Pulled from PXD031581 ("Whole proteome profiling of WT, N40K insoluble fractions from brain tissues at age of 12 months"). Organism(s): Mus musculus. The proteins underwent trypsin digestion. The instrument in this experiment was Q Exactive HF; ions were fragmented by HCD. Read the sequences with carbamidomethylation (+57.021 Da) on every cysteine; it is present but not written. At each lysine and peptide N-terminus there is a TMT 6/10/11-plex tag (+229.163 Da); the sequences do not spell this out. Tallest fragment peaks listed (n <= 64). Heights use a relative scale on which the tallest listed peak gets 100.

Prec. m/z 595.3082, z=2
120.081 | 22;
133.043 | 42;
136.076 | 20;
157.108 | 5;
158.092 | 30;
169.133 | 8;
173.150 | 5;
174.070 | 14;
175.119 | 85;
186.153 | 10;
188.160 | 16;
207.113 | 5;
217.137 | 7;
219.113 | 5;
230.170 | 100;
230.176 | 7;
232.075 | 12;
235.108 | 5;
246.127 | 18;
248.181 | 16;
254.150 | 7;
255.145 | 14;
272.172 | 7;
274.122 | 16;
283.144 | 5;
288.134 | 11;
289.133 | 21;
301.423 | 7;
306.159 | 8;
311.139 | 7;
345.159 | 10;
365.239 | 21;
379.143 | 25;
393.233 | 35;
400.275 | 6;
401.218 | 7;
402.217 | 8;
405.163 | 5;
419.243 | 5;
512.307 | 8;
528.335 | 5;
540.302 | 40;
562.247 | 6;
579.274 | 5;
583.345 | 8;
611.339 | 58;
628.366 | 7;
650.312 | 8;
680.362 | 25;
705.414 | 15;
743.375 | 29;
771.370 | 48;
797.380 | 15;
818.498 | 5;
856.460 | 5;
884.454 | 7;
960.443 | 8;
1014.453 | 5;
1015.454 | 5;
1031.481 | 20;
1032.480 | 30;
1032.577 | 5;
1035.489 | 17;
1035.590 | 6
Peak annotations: y1 +R 175.119 | y2 +M 306.159 | y3 +L 419.243 | y4 +C 579.274 | y5 +A 650.312 | y6 +F 797.380 | b1 +Y 393.233 | b2 +F 540.302 | b3 +A 611.339 | b4 +C 771.370 | b5 +L 884.454 | y1-H2O 157.108 | y1-NH3 158.092 | y2-NH3 289.133 | y3-NH3 402.217 | y4-NH3 562.247 | a1 365.239 | a2 512.307 | a3 583.345 | a4 743.375 | a5 856.460 | int FA 219.113 | int AC 232.075 | int CL-CO 246.127 | int CL 274.122 | int ACL 345.159 | int FAC 379.143 | int CLM 405.163 | immonium F 120.081 | immonium C(cam) 133.043 | immonium Y 136.076 | whole tag 230.170
Sequence: YFACLMR (99%)
Elemental formula: C51[13C]4H85N12[15N]O12S2
Theoretical neutral mass: 1188.5987 Da
Precursor error: +2.7 ppm
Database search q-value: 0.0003
Precursor neutral mass: 1188.602 Da
Residues whose order the peaks leave open: none